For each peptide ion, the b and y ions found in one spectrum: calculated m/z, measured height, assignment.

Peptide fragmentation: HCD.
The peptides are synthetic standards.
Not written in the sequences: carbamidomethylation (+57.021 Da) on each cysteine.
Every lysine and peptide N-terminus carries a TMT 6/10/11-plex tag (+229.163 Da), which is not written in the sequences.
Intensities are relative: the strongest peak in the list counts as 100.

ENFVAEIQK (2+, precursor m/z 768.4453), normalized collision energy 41
359.213	56	b1+
376.276	76	y1+
473.256	72	b2+
504.334	52	y2+
617.418	42	y3+
620.324	100	b3+
719.393	73	b4+
746.461	27	y4+
790.430	60	b5+
817.498	55	y5+
916.567	21	y6+
919.472	88	b6+
1032.556	23	b7+
1063.635	12	y7+
1160.615	12	b8+
1177.678	13	y8+

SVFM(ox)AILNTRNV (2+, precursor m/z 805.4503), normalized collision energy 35
232.129	11	y2+
317.202	100	b1+
388.230	15	y3+
416.271	98	b2+
489.278	12	y4+
563.339	55	b3+
603.321	19	y5+
689.889	14	b10++
710.374	15	b4+
716.405	35	y6+
746.911	10	b11++
781.412	28	b5+
829.489	20	y7+
894.496	22	b6+
900.526	33	y8+
1007.580	11	b7+
1047.562	4	y9+
1121.623	5	b8+
1194.630	7	y10+
1293.698	2	y11+

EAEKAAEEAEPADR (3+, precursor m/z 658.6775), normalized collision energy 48
175.119	100	y1+
181.095	2	y3++
290.146	5	y2+
359.213	29	b1+
361.183	3	y3+
430.250	12	b2+
458.236	55	y4+
458.779	10	b4++
494.297	10	b5++
529.816	11	b6++
559.292	13	b3+
587.278	2	y5+
594.337	17	b7++
658.315	8	y6+
658.859	15	b8++
694.377	4	b9++
758.898	2	b10++
787.358	4	y7+
916.401	2	y8+
987.438	3	y9+
1058.475	3	y10+

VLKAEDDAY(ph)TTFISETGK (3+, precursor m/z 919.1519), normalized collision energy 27
329.239	7	b1+
376.276	22	y1+
433.297	29	y2+
500.334	10	b5++
534.345	41	y3+
557.847	61	b6++
615.361	90	b7++
650.879	14	b8++
663.387	17	y4+
750.419	100	y5+
772.394	32	b9++
822.918	22	b10++
863.504	44	y6+
873.442	26	b11++
946.976	47	b12++
1003.518	72	b13++
1010.572	17	y7+
1047.034	10	b14++
1162.079	10	b16++
1212.667	12	y9+
1526.734	15	y11+

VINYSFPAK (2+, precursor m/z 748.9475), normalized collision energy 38
329.239	75	b1+
376.276	45	y1+
442.323	31	b2+
447.313	6	y2+
544.366	100	y3+
556.366	36	b3+
691.434	36	y4+
719.429	19	b4+
778.466	25	y5+
806.461	28	b5+
941.529	10	y6+
953.529	15	b6+
1055.572	13	y7+
1121.619	2	b8+
1168.656	11	y8+

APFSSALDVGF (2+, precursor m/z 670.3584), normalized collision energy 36
166.086	18	y1+
223.108	16	y2+
301.207	21	b1+
322.176	2	y3+
398.260	5	b2+
545.328	19	b3+
632.361	22	b4+
719.393	43	b5+
790.430	87	b6+
903.514	12	b7+
1018.541	100	b8+
1117.609	2	b9+
1174.631	2	b10+

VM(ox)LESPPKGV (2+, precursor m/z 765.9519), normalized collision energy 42
329.239	81	b1+
363.739	5	y5++
476.274	16	b2+
532.366	10	y3+
589.358	4	b3+
629.418	39	y4+
678.902	1	b8++
718.401	9	b4+
726.471	100	y5+
805.433	6	b5+
813.503	29	y6+
942.546	7	y7+
1055.630	5	y8+

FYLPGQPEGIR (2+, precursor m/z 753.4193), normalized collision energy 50
175.119	50	y1+
288.203	3	y2+
345.224	27	y3+
377.239	100	b1+
474.267	1	y4+
540.302	50	b2+
571.320	9	y5+
653.386	18	b3+
756.400	2	y7+
807.460	2	b5+
853.453	5	y8+